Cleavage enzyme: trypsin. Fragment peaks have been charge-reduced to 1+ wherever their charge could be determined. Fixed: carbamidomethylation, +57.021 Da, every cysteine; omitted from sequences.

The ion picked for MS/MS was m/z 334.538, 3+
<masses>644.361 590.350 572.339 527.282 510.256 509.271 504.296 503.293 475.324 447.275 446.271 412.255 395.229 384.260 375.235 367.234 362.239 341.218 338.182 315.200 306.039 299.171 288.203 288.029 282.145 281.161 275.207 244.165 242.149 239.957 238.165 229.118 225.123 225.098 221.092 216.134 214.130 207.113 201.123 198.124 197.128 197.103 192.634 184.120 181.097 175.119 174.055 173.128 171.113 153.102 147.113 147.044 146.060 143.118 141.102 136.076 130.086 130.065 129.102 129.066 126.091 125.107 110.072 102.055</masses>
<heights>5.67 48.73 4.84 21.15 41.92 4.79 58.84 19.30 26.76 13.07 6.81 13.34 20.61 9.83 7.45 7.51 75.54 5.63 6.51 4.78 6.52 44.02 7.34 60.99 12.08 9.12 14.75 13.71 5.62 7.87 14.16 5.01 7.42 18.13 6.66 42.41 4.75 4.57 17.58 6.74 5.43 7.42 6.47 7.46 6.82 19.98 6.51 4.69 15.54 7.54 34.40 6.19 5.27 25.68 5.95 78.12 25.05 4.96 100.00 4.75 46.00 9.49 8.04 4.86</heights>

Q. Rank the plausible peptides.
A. GLGAEVIKSK
Match confidence: 95%

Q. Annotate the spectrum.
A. imm. E 102.055, y1-H2O 129.102, y1-NH3 130.086, a2 143.118, y1 147.113, b2-H2O 153.102, b2 171.113, y2-H2O 216.134, y4 2+ 238.165, int(LGA) 242.149, b4-H2O 281.161, b4 299.171, y3 362.239, y4 475.324, b6-H2O 509.271, b6 527.282

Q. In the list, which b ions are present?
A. b2, b4 and b6.

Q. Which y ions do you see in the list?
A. y1, y3 and y4.

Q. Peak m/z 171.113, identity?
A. m/z: 171.113 | Ion: b2 | Description: the first 2 residues (GL), charge 1+

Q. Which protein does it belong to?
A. RNase H type-1 domain-containing protein (LOC107780864, A0A1S3YXN7, Nicotiana tabacum), residues 219 to 228.